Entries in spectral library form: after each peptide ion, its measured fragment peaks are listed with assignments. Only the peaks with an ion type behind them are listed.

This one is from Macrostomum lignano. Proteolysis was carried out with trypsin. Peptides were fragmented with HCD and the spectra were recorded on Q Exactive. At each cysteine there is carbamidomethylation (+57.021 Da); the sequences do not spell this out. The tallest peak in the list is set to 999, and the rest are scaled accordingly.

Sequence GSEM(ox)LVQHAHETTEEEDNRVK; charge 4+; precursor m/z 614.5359
101.072	135 <imm(Q)>,
102.056	999 <imm(E)>,
110.072	590 <imm(H)>,
117.066	388 <a2>,
127.050	348 <b2-H2O>,
129.102	418 <y1-H2O>,
130.086	223 <y1-NH3>,
145.061	330 <b2>,
147.113	301 <y1>,
189.087	188 <int. SE-CO>,
209.104	206 <int. HA>,
217.082	147 <int. SE>,
233.132	197 <int. M(ox)L-CO>,
249.099	113 <int. HE-H2O>,
256.093	376 <b3-H2O>,
258.666	307 <y4^2>,
259.075	249 <int. EM(ox)-H2O>,
261.127	97 <int. M(ox)L>,
267.109	118 <int. HE>,
274.103	166 <b3>,
277.085	202 <int. EM(ox)>,
316.180	119 <y5^2>,
360.195	110 <int. M(ox)LV>,
371.696	96 <y6-H2O^2>,
380.701	116 <y6^2>,
403.129	145 <b4-H2O>,
436.217	126 <y7-H2O^2>,
445.222	123 <y7^2>,
496.231	95 <y12^3>,
516.326	469 <y4>,
560.269	105 <y9^2>,
565.597	204 <y14^3>,
598.535	107 <prec-CH4SO^4>,
602.279	204 <y10-NH3^2>,
610.792	100 <y10^2>,
631.353	367 <y5>,
641.304	212 <y16^3>,
675.313	110 <y11^2>,
679.000	275 <y17^3>,
728.013	144 <y18^3>,
743.843	325 <y12^2>,
760.397	310 <y6>,
779.361	192 <y13^2>,
847.891	278 <y14^2>,
889.438	286 <y7>,
903.409	168 <y15-NH3^2>,
961.457	109 <y16^2>,
1018.484	197 <y8>,
1119.528	120 <y9>,
1220.576	108 <y10>
Posterior probability: 0.99

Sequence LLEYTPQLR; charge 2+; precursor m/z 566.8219
101.072	117 <imm(Q)>,
136.076	406 <imm(Y)>,
175.119	291 <y1>,
199.181	999 <a2>,
227.176	369 <b2>,
257.161	95 <y4^2>,
288.203	196 <y2>,
356.219	83 <b3>,
496.288	182 <y4-NH3>,
513.314	364 <y4>,
614.361	192 <y5>,
777.429	368 <y6>,
906.469	510 <y7>
Posterior probability: 0.99